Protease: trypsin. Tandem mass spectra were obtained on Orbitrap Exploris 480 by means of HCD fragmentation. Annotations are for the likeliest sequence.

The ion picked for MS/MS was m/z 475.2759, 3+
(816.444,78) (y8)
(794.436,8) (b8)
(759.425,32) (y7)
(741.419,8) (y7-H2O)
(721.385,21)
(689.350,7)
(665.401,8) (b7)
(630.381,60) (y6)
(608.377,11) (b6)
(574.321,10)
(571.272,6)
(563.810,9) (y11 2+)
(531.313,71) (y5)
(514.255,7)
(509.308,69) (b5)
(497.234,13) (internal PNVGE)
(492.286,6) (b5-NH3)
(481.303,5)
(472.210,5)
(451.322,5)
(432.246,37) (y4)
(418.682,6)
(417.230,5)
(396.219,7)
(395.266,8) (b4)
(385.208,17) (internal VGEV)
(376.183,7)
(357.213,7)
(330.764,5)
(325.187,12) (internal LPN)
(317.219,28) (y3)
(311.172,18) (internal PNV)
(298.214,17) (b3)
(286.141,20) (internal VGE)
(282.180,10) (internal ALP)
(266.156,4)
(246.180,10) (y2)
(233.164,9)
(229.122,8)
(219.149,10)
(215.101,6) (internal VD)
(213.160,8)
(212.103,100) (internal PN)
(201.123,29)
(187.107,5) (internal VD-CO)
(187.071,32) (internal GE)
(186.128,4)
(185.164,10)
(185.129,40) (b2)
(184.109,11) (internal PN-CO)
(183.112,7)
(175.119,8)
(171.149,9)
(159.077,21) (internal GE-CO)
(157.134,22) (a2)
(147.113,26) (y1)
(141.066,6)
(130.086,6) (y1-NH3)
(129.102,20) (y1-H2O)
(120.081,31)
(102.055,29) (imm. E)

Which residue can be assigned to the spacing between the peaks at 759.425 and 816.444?
Peak-to-peak difference 57.019; matches glycine (G), residue mass 57.021.

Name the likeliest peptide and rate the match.
LALPNVGEVVDAVK - 99%

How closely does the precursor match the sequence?
The deviation from the calculated m/z of 475.2767 is -1.7 ppm.

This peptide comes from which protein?
Pyruvate dehydrogenase E1 component subunit beta (pdhB, Q1MH33, Rhizobium johnstonii), residues 445 to 458; number of other genes with the same peptide: 13.